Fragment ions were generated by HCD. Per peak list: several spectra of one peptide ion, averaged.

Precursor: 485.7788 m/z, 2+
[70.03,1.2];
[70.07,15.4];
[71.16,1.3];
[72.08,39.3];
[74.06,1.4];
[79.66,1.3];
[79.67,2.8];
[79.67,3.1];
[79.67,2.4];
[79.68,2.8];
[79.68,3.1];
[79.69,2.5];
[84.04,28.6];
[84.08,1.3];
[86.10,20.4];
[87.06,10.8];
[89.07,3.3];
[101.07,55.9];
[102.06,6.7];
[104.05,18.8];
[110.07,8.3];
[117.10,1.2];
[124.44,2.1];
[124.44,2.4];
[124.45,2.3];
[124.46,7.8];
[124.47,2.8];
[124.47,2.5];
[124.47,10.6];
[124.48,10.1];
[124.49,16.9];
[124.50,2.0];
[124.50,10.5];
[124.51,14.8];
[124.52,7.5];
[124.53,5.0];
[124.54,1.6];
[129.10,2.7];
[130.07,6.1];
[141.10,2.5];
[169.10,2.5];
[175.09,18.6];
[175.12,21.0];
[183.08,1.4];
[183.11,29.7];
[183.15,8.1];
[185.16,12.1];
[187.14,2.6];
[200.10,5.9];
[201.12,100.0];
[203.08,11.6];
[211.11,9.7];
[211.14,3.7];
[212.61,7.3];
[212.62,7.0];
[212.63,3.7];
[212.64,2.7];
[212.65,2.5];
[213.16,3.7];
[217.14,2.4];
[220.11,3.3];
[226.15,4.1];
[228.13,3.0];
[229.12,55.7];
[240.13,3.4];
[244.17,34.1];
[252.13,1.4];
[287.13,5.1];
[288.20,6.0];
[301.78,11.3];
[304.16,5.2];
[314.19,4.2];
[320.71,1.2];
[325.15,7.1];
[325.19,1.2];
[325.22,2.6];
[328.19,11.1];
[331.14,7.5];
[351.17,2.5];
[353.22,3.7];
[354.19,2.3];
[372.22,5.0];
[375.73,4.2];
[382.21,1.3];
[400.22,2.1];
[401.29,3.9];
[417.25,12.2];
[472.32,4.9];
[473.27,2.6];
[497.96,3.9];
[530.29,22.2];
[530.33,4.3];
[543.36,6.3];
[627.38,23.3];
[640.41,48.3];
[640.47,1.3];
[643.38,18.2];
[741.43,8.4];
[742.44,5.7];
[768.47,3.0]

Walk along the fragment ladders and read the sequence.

In neutral form, the 2+ precursor at m/z 485.7788 has a mass of 969.543 Da.

Starting from water plus a proton (19.018), the y series reads from the C-terminus:
y1 175.12: +156.10 = R
y2 288.20: +113.08 = L/I
y3 401.29: +113.09 = L/I
y4 472.32: +71.03 = A
y5 543.36: +71.04 = A
y6 640.41: +97.05 = P
y7 768.47: +128.06 = Q
From the last y ion up to MH+: 202.08 = a gap that fits A + M, or C + V, or T + T (order open)

Reading the b ions from the N-terminus, with a proton (1.007) as the start:
b2 203.08: +202.07 = a gap that fits A + M, or C + V, or D + S (order open)
b3 331.14: +128.06 = Q

What the steps support is <202.07>QPAALLR; they leave the rest open. Any L could be I.

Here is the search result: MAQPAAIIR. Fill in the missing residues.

MA accounts for the 202.07 gap (calc. 202.078).
Its calculated mass is 969.543 Da, and the precursor gives 969.543.

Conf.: 0.99
Assigned peaks: 175.12 -> y(1) +R | 288.20 -> y(2) +I | 401.29 -> y(3) +I | 472.32 -> y(4) +A | 543.36 -> y(5) +A | 640.41 -> y(6) +P | 320.71 -> y(6)^2+ | 768.47 -> y(7) +Q | 203.08 -> b(2) +MA | 331.14 -> b(3) +Q | 175.09 -> a(2) | 70.07 -> imm. P | 84.04 -> imm. Q-NH3 | 86.10 -> imm. L/I | 101.07 -> imm. Q | 104.05 -> imm. M